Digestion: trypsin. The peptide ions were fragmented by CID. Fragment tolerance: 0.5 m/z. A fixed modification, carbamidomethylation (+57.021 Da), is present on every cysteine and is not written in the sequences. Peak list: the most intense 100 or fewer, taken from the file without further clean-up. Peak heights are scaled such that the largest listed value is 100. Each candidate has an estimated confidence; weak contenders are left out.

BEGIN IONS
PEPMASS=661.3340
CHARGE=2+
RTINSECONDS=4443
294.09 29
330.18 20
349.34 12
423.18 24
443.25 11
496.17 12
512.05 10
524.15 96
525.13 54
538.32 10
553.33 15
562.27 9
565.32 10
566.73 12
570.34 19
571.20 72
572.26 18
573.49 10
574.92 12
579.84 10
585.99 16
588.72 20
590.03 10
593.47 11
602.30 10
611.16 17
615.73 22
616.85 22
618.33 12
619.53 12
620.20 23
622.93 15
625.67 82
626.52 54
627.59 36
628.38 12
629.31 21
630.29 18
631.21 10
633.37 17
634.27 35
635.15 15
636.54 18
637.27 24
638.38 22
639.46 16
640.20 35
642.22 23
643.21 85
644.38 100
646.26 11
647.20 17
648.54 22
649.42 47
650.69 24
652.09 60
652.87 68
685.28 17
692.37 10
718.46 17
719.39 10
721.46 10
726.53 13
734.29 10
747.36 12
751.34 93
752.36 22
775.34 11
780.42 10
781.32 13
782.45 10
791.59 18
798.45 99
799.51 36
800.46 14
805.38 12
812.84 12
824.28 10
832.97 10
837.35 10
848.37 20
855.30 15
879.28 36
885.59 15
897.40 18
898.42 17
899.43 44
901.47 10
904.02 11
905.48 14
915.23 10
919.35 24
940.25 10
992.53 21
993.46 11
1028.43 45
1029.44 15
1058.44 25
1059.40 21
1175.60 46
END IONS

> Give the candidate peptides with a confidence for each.
1. SEILQNLTEFQ	99%

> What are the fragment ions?
294.09 y2+ +FQ
423.18 y3+ +E
524.15 y4+ +T
637.27 y5+ +L
751.34 y6+ +N
879.28 y7+ +Q
992.53 y8+ +L
330.18 b3+ +SEI
443.25 b4+ +L
571.20 b5+ +Q
685.28 b6+ +N
798.45 b7+ +L
899.43 b8+ +T
1028.43 b9+ +E
1175.60 b10+ +F
620.20 y5-NH3+
734.29 y6-NH3+
780.42 b7-H2O+
781.32 b7-NH3+
652.09 precursor-H2O++
572.26 b5+ isotope
752.36 y6+ isotope
799.51 b7+ isotope
993.46 y8+ isotope
1029.44 b9+ isotope

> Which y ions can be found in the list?
y2, y3, y4, y5, y6, y7 and y8.

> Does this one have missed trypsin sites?
Count: 0.

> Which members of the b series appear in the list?
b3, b4, b5, b6, b7, b8, b9 and b10.